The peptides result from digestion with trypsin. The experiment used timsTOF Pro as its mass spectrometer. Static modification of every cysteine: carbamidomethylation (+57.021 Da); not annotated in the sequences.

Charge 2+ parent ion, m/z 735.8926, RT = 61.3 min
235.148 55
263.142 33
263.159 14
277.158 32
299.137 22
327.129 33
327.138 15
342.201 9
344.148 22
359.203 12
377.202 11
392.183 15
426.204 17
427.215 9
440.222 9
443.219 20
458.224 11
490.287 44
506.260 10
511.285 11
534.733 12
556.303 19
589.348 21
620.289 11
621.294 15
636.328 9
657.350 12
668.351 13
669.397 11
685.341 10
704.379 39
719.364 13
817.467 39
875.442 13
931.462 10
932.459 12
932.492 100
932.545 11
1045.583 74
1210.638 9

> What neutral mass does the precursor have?
Computed: 1469.771 Da. Method: (m/z − 1.00728) × 2.

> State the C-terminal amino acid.
K, that is, lysine.

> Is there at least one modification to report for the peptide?
No, none.

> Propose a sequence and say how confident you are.
VYYLDLDVLETK [99%]

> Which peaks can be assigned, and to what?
{"a2": 235.15, "b2": 263.14, "int LDL": 342.20, "int DLD": 344.15, "y3": 377.20, "int YLD": 392.18, "b3": 426.20, "y4": 490.29, "y5": 589.35, "y6": 704.38, "y7": 817.47, "y8": 932.49, "y9": 1045.58}